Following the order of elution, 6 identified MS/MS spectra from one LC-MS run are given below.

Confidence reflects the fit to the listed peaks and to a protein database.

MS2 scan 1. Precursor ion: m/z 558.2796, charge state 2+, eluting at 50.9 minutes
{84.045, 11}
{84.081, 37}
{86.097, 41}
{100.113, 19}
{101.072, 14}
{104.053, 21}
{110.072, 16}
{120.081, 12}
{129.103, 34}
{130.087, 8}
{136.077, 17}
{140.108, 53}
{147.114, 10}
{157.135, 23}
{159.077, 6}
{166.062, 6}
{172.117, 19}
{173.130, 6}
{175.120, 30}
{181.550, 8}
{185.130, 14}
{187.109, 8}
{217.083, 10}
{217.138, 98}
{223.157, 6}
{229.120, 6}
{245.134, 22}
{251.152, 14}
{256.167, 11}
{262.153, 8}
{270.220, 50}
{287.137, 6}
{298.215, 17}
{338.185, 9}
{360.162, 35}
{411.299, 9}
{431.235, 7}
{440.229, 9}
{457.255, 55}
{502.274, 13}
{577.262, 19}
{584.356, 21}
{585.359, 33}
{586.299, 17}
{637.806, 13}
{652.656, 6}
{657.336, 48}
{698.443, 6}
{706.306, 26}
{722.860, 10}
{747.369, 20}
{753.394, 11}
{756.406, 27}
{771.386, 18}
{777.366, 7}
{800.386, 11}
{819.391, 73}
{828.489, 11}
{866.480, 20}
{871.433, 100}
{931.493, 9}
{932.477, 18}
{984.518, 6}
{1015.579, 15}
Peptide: MIDVAEPGQR (confidence 0.99)
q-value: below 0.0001 | Protein match: Pumilio homolog 1 (PUM1, Q14671) | Precursor neutral mass: 1114.545 Da
Assigned peaks:
- imm. E-H2O, 84.045
- imm. L/I, 86.097
- imm. Q, 101.072
- imm. M, 104.053
- y1, 175.120
- a2, 217.138
- b2, 245.134
- b3, 360.162
- y4-NH3, 440.229
- y4, 457.255
- y5, 586.299
- y6, 657.336
- y7, 756.406
- y8, 871.433
- y9, 984.518

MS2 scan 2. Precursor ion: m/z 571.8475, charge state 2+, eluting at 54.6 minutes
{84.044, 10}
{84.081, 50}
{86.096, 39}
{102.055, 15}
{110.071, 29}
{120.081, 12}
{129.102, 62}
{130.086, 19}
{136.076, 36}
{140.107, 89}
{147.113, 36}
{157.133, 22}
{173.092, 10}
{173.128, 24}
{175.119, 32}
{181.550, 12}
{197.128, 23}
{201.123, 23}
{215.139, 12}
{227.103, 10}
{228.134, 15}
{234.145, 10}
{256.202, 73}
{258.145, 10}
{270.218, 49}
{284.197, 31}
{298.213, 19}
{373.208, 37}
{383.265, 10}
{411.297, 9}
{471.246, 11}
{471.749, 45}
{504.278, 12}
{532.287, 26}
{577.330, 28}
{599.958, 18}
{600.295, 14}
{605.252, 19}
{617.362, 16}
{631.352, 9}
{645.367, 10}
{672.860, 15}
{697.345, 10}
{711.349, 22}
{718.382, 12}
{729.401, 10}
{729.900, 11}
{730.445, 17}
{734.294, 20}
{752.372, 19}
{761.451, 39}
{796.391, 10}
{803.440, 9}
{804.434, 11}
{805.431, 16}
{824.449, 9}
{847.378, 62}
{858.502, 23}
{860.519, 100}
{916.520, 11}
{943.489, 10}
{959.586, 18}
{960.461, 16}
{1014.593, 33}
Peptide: KGVQLLLSER (confidence 0.90)
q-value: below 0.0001 | Protein match: Ferroptosis suppressor protein 1 (AIFM2, Q9BRQ8) | Precursor neutral mass: 1141.680 Da
Assigned peaks:
- imm. E-H2O, 84.044
- imm. K-NH3, 84.081
- imm. L/I, 86.096
- imm. E, 102.055
- y1, 175.119
- y4, 504.278
- y5, 617.362
- y6, 730.445
- y7, 858.502
- y9, 1014.593

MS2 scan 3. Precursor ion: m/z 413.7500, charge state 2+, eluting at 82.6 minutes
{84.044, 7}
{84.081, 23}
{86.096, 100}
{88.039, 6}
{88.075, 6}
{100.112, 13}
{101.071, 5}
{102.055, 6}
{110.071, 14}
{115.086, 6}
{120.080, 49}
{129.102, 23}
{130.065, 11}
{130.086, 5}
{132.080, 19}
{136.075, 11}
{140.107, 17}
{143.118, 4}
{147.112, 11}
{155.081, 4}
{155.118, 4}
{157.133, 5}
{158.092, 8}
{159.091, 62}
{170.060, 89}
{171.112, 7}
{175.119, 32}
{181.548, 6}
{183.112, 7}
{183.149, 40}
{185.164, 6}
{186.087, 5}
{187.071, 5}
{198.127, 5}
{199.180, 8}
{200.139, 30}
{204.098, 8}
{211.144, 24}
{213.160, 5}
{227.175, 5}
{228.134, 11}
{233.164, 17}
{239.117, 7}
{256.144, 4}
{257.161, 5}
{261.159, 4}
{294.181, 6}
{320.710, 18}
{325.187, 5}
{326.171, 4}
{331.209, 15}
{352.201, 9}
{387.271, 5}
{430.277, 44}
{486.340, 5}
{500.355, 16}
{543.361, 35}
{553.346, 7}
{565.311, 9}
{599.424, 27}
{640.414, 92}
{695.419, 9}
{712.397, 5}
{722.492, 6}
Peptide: WPIVGVR (confidence 0.99)
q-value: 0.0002 | Protein match: Glycerol-3-phosphate dehydrogenase, mitochondrial (GPD2, P43304) | Precursor neutral mass: 825.485 Da
Assigned peaks:
- imm. L/I, 86.096
- y1-NH3, 158.092
- imm. W, 159.091
- y1, 175.119
- a2, 256.144
- y2-NH3, 257.161
- y6(2+), 320.710
- y3, 331.209
- y4, 430.277
- y5, 543.361
- y6, 640.414

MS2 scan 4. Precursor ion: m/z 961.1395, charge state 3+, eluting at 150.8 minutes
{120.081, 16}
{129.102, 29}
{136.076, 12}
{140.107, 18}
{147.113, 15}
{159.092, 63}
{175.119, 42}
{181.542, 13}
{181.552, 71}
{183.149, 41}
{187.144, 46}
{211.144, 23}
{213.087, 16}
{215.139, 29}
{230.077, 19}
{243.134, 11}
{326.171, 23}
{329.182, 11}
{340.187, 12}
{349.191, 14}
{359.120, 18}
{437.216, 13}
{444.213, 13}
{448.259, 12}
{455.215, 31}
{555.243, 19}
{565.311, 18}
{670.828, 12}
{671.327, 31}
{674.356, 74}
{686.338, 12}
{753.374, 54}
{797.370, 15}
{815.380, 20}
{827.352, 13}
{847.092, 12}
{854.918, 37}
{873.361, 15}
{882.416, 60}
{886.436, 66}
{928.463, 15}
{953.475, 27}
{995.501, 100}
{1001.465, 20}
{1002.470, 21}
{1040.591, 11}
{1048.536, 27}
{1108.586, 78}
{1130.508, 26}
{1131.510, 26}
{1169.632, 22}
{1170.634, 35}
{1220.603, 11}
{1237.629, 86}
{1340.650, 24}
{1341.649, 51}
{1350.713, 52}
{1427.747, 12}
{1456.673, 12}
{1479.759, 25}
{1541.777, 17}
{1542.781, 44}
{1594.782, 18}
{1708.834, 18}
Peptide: VKVWGNVGTVEWADPIEDPDPEVMAK (confidence 0.90)
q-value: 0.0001 | Protein match: Heterogeneous nuclear ribonucleoprotein Q (SYNCRIP, O60506) | Precursor neutral mass: 2880.397 Da
Assigned peaks:
- y1-H2O, 129.102
- y1, 147.113
- imm. W, 159.092
- b2-NH3, 211.144
- int. DPI, 326.171
- int. PIE, 340.187
- y3, 349.191
- y4, 448.259
- int. DPIE, 455.215
- y12(2+), 670.828
- y6, 674.356
- y8, 886.436
- y9, 1001.465
- y9 M+1, 1002.470
- b10, 1040.591
- y10, 1130.508
- y10 M+1, 1131.510
- b11, 1169.632
- y12, 1340.650
- b14, 1541.777
Apparently also in the isolation window: TLNDELEIIEGMKFDR (2+), giving y1 175.119, b2 215.139, b3 329.182, y3 437.216, b4 444.213, y4 565.311, b6 686.338, y6 753.374, b7 815.380, y7 882.416, b8 928.463, y8 995.501, y9 1108.586, y10 1237.629, y11 1350.713, y12 1479.759, y13 1594.782, y14 1708.834

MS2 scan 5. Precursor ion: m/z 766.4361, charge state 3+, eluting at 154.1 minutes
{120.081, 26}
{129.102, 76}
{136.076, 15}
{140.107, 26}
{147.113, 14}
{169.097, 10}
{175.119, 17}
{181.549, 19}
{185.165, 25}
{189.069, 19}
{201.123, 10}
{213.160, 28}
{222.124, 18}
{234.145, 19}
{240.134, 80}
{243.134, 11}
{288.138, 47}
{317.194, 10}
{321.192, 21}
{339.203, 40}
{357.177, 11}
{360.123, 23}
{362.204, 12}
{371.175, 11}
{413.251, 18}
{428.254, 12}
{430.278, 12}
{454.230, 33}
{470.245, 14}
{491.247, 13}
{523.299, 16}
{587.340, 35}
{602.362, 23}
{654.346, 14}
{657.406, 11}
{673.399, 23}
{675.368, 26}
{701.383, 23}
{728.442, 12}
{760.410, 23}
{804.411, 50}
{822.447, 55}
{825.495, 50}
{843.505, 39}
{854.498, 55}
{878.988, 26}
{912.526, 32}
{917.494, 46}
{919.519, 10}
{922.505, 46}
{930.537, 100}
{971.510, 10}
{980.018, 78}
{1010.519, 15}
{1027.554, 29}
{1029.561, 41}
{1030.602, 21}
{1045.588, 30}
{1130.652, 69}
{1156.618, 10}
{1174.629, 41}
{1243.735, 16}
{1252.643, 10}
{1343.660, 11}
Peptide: VLVLDKGVVAEFDSPANLIAAR (confidence 0.90)
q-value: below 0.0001 | Protein match: ATP-binding cassette sub-family C member 3 (ABCC3, O15438) | Precursor neutral mass: 2296.286 Da
Assigned peaks:
- imm. F, 120.081
- y1, 175.119
- a2, 185.165
- b2, 213.160
- y3, 317.194
- y8(2+), 413.251
- y4, 430.278
- y6, 657.406
- y7, 728.442
- y8, 825.495
- y9, 912.526
- y10-NH3, 1010.519
- y10, 1027.554
- y11-H2O, 1156.618
- y11, 1174.629
Apparently also in the isolation window: MGVITVSGLAGLVSAR (2+), giving b2 189.069, b3 288.138, y6 602.362, y7 673.399, y9 843.505, y10 930.537, y12 1130.652, y13 1243.735

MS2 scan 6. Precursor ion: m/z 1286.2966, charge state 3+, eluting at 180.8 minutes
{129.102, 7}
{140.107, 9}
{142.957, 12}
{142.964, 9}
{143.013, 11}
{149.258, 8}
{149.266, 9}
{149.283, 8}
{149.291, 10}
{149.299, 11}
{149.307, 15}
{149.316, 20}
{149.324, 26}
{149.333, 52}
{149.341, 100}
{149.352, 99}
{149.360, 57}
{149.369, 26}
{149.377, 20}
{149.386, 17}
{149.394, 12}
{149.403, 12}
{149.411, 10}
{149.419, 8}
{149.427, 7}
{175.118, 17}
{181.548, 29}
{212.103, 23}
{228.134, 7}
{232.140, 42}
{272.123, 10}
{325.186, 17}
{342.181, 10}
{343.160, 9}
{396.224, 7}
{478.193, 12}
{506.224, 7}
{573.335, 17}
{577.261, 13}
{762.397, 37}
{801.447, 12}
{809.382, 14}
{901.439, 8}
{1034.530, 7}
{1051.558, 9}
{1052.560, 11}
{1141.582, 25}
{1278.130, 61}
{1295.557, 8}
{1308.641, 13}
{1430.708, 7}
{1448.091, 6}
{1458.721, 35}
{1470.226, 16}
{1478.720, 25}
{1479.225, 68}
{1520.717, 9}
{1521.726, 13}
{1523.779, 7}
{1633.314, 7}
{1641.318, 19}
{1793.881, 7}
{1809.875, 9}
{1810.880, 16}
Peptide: AGVDYAPNLPPFPSPADVKETMTPGYPQDLDIIDGR (confidence 0.90)
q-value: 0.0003 | Protein match: Tensin-3 (TNS3, Q68CZ2) | Precursor neutral mass: 3855.868 Da
Assigned peaks:
- y1, 175.118
- b3, 228.134
- y2, 232.140
- b4, 343.160
- b5, 506.224
- y5, 573.335
- b6, 577.261
- y7, 801.447
- b9, 901.439
- y10, 1141.582
- y13, 1458.721
- y27(2+), 1478.720
- y27(2+) M+1, 1479.225
Apparently also in the isolation window: RVFIMDNC[Carbamidomethyl]EELIPEYLNFIR (2+), giving b6 762.397, y8 1051.558, b12 1520.717, y14 1809.875

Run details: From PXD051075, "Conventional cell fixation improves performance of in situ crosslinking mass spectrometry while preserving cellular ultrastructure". Species in the dataset: Escherichia coli and Homo sapiens. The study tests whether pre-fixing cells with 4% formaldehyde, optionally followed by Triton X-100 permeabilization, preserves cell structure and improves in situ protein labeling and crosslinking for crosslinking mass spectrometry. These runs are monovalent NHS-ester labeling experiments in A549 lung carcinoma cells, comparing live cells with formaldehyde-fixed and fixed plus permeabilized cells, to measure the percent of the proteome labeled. Sample details: strain: A549; material: cells; treatment: 4% formaldehyde fixation; dose: 1 mM labeling reagent; time: 30 min labeling; medium: Ham's F-12K with 10% FBS. The protease used was trypsin. Mass spectrometer: Orbitrap Eclipse. Fragmentation method: HCD.